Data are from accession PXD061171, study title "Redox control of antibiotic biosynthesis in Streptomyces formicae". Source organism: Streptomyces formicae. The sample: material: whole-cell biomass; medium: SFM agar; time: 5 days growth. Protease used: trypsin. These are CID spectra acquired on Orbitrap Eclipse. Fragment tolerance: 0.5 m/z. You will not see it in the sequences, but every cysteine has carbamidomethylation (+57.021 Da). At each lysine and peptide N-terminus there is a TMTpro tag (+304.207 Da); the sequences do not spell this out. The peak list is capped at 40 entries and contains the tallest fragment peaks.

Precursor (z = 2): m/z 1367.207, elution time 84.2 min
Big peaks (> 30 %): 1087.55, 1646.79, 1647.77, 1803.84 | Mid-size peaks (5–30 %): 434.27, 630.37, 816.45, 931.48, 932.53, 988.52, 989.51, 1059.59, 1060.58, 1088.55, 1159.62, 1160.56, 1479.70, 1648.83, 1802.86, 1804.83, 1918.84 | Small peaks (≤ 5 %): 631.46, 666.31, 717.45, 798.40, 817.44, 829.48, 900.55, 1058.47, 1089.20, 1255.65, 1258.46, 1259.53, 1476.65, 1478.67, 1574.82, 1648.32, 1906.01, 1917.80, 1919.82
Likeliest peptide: EPVSVDGVPAGYVTSAAYGYTLGR (confidence 0.99)
Theoretical neutral mass: 2732.3982 Da
Matched intensity: 56%
Backbone bonds with an ion: 13 of 23
Measured neutral mass: 2732.399 Da
Stretches of unproven order: P2-V3, P9-A10, G11-V13, S15-A16, G19-R24
Peak identities:
1646.79 y16
1087.55 b8
931.48 b6
1088.55 b8 M+1
1802.86 y18
932.53 b6 M+1
434.27 b1
1059.59 a8
1159.62 y11
630.37 b3
988.52 b7
816.45 b5
1160.56 y11 M+1
989.51 b7 M+1
1058.47 y10
1478.67 y14
829.48 y7
1917.80 y19
798.40 b5-H2O
1255.65 b10
817.44 b5 M+1
1574.82 b13
900.55 y8
717.45 b4
631.46 b3 M+1
666.31 y6